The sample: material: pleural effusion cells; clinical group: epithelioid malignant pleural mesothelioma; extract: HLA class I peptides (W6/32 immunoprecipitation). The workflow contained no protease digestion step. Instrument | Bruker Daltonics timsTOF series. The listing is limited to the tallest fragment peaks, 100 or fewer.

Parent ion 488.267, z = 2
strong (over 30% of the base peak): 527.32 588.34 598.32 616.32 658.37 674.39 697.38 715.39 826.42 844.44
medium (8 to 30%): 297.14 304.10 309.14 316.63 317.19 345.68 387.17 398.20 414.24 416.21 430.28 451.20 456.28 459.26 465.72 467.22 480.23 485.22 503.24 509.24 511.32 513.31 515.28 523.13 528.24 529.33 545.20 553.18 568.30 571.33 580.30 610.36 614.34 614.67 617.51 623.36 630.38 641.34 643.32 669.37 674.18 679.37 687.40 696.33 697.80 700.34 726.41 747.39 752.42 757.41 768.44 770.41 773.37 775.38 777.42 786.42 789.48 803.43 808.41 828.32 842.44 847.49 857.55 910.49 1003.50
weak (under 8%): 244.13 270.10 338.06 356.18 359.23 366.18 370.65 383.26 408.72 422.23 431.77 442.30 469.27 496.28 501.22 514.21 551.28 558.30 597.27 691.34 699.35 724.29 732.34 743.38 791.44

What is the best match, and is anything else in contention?
GETKSIVEL
Est. probability: 99%

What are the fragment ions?
mz,ion
616.32,b6
697.38,b7-H2O
715.39,b7
598.32,b6-H2O
844.44,b8
826.42,b8-H2O
588.34,a6
503.24,b5
789.48,y7
485.22,b5-H2O
416.21,b4
687.40,a7
398.20,b4-H2O
270.10,b3-H2O

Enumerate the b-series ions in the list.
b4, b5, b6, b7 and b8.

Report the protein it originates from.
Zinc finger protein basonuclin-1 (BNC1, Q01954), residues 174 to 182 (shared; other genes: 1).